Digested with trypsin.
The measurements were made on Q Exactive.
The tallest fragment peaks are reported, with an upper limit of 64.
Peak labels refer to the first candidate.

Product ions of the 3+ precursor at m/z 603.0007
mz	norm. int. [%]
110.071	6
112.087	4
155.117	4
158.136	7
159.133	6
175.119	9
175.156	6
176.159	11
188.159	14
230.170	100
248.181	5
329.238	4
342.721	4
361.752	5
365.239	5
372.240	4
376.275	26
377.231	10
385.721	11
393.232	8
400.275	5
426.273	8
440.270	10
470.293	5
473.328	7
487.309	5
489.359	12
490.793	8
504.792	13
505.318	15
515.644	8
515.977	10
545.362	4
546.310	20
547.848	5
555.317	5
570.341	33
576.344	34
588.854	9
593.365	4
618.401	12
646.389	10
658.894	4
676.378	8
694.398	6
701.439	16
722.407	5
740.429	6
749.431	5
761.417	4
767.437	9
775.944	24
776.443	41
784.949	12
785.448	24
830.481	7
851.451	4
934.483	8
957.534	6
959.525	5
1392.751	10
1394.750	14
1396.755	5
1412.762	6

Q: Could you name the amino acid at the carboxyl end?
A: K, lysine.

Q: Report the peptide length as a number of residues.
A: Length: 8 residues.

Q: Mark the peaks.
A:
mz,ion
376.275,y1
505.318,y2
618.401,y3
393.232,b1
440.270,b3(2+)
504.792,b4(2+)
487.309,y2-H2O
701.439,y4-H3PO4
830.481,y5-H3PO4
959.525,y6-H3PO4
1396.755,y7-H2O
658.894,y7-H3PO4(2+)
546.310,b5-H3PO4(2+)
365.239,a1
570.341,p-H3PO4(3+)
230.170,cleaved tag

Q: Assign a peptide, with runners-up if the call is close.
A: [TMT6plex]-YK[TMT6plex]EET[Phospho]IEK[TMT6plex]
Reliability: confident